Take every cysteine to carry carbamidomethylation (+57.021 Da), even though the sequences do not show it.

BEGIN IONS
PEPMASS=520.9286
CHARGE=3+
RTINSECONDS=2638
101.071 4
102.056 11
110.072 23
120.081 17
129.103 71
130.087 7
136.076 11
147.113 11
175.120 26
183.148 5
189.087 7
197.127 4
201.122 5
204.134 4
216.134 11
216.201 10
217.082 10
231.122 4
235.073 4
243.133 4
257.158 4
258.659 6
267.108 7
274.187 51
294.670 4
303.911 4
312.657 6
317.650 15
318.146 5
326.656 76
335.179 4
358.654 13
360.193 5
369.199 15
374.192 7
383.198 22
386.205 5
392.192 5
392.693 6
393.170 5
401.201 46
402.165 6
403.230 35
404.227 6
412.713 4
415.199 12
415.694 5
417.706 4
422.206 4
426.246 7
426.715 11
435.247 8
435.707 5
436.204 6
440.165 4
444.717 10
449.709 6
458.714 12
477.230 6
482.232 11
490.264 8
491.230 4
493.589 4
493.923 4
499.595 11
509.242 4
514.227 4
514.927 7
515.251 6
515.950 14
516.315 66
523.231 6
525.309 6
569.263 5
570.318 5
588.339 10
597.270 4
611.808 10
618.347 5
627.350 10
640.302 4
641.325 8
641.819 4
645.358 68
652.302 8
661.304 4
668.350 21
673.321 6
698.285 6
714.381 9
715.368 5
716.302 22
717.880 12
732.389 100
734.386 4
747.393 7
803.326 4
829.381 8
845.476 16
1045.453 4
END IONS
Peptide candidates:
* SKHESM(+15.99)ISELEVR	very high
Modifications: oxidation on M6
Formula: C64H109N19O24S
Share of listed intensity explained: 52%
Cleavages seen: 10 of 12
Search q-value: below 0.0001
Measured neutral mass: 1559.764 Da
Order not fixed by the main ion series: S1-K2, H3-E4
Matched peaks:
175.120: y1
274.187: y2
403.230: y3
516.315: y4
258.659: y4^2
645.358: y5
732.389: y6
845.476: y7
673.321: y11^2
216.134: b2
482.232: b4
569.263: b5
716.302: b6
358.654: b6^2
829.381: b7
415.199: b7^2
458.714: b8^2
1045.453: b9
523.231: b9^2
257.158: y2-NH3
386.205: y3-NH3
627.350: y5-H2O
714.381: y6-H2O
715.368: y6-NH3
641.325: y11-CH4SO^2
335.179: b3-H2O
652.302: b6-CH4SO
698.285: b6-H2O
449.709: b8-H2O^2
514.227: b9-H2O^2
499.595: precursor-CH4SO^3
514.927: precursor-H2O^3
515.251: precursor-NH3^3
189.087: internal ES-CO
201.122: internal IS
217.082: internal ES
235.073: internal SM(+15.99)
243.133: internal EL
267.108: internal HE
102.056: imm. E
110.072: imm. H

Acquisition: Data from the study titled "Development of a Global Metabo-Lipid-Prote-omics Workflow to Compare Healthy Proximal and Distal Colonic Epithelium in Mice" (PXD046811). Organism(s): Mus musculus. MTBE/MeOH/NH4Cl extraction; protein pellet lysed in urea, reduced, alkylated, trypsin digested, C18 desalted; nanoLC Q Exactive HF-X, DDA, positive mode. Experimental condition: genotype: wild type; health: healthy. Protease used: trypsin. Acquisition details: instrument Q Exactive HF-X, fragmentation HCD.